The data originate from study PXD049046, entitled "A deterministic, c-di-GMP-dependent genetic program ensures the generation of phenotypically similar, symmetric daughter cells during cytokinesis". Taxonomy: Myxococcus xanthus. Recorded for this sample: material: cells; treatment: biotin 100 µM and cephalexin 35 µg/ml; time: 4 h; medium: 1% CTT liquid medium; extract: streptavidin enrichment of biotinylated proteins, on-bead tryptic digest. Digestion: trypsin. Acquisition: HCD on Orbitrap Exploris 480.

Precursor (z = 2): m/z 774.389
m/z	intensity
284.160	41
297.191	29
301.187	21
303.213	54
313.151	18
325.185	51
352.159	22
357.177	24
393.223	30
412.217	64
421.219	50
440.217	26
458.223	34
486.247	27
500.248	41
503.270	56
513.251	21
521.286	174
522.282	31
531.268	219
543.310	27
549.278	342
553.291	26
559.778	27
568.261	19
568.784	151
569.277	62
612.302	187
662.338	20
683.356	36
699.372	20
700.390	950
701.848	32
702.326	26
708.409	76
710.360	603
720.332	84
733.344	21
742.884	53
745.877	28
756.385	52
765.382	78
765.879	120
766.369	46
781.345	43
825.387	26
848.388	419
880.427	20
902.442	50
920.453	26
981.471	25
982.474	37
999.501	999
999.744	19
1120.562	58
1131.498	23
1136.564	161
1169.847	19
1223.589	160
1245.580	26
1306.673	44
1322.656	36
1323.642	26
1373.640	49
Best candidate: GAPVSHPSDPWNKR - 99%
Elemental formula: C68H102N22O20 | Explained intensity: 82% | Bonds covered: 10 of 13 | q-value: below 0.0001 | Precursor neutral mass: 1546.763 Da | Stretches of unproven order: S8-D9, P10-N12
Annotation: 999.501 = y_8, 700.390 = y_5, 710.360 = y_12 2+, 848.388 = b_9, 549.278 = b_6, 531.268 = b_6-H2O, 612.302 = y_10 2+, 521.286 = a_6, 1136.564 = y_9, 1223.589 = y_10, 568.784 = y_9 2+, 765.879 = prec-NH3 2+, 765.382 = prec-H2O 2+, 412.217 = b_5, 303.213 = y_2, 325.185 = b_4, 421.219 = int(PVSH), 902.442 = y_7, 1373.640 = b_13, 284.160 = int(PVS), 500.248 = y_8 2+, 982.474 = y_8-NH3, 1322.656 = y_11, 683.356 = y_5-NH3, 701.848 = y_12-NH3 2+, 297.191 = a_4, 745.877 = y_13 2+, 559.778 = y_9-H2O 2+, 1245.580 = b_12, 981.471 = y_8-H2O